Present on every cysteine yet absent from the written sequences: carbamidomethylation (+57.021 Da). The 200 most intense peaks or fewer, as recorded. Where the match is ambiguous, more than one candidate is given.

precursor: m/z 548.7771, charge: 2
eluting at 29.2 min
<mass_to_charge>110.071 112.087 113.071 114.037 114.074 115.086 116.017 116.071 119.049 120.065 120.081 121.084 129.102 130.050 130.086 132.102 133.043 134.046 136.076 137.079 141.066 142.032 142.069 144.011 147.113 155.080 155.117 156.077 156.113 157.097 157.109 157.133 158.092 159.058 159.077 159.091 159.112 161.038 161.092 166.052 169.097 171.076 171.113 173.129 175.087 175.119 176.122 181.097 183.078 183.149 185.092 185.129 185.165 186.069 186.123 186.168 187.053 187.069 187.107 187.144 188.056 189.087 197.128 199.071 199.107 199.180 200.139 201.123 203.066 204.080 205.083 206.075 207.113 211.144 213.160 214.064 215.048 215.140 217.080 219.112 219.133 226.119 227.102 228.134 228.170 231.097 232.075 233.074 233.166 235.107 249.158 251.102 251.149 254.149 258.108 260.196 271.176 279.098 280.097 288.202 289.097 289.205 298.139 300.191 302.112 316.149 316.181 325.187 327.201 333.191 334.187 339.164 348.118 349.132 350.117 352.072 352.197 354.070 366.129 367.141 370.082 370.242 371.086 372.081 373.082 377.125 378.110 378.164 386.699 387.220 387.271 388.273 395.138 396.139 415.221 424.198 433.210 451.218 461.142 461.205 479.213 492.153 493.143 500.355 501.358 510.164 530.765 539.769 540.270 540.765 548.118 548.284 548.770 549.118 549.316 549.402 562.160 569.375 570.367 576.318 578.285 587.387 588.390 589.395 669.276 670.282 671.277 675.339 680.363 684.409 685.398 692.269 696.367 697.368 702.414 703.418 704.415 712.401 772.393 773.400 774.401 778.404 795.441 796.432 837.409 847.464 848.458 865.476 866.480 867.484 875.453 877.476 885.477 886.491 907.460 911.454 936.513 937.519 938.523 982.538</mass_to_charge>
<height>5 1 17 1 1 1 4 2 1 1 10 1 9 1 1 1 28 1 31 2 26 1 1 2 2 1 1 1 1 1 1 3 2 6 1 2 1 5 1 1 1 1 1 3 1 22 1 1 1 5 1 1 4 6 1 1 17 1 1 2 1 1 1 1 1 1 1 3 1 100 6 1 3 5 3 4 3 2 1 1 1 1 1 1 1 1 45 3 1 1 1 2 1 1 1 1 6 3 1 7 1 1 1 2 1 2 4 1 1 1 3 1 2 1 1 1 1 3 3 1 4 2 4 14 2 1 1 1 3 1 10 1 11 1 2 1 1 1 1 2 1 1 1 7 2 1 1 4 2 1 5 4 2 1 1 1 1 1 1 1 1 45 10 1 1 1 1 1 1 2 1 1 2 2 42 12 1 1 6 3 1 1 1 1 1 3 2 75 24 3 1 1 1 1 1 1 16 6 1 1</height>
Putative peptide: CAYDSLVIR
Probability correct: 0.99
Other candidates: -
Modified residues: only the fixed ones | Elemental formula: C47H77N13O15S | Theoretical neutral mass: 1095.5383 Da | Share of listed intensity explained: 68% | Backbone bonds with an ion: 8 of 8 | Precursor neutral mass: 1095.540 Da | Stretches of unproven order: none
Fragment assignments:
ion	m/z
immonium R-NH3	112.087
a1	133.043
a1 isotope	134.046
immonium Y	136.076
immonium Y isotope	137.079
y1-H2O	157.109
y1-NH3	158.092
internal-SL-CO	173.129
y1	175.119
y1 isotope	176.122
internal-LV-CO	185.165
internal-LV-CO isotope	186.168
internal-SL	201.123
internal-DS	203.066
a2	204.080
a2 isotope	205.083
internal-AY-CO	207.113
internal-LV	213.160
b2-H2O	214.064
b2	232.075
internal-AY	235.107
internal-YD-CO	251.102
y2-NH3	271.176
internal-YD	279.098
y2	288.202
y2 isotope	289.205
internal-DSL-H2O	298.139
internal-SLV	300.191
internal-DSL	316.149
internal-YDS-H2O	348.118
internal-YDS	366.129
a3	367.141
y3-NH3	370.242
b3-H2O	377.125
y3	387.271
y3 isotope	388.273
b3	395.138
b3 isotope	396.139
internal-DSLV	415.221
internal-YDSL	479.213
b4-H2O	492.153
y4	500.355
y4 isotope	501.358
b4	510.164
p-H2O++	539.769
p-H2O++ isotope	540.270
y5-H2O	569.375
y5	587.387
y5 isotope	588.390
y5 2nd isotope	589.395
y6-H2O	684.409
b6-H2O	692.269
y6	702.414
y6 isotope	703.418
y6 2nd isotope	704.415
y7-H2O	847.464
y7	865.476
y7 isotope	866.480
y7 2nd isotope	867.484
y8	936.513
y8 isotope	937.519
y8 2nd isotope	938.523

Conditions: In terms of species, the sample is from Homo sapiens. Conditions of this sample: material: urine; clinical group: healthy; extract: protein fraction (ultrafiltration retentate, digested); fraction: fraction 3-5; method: LC-MS/MS, Q Exactive. Precursor fragmentation: HCD.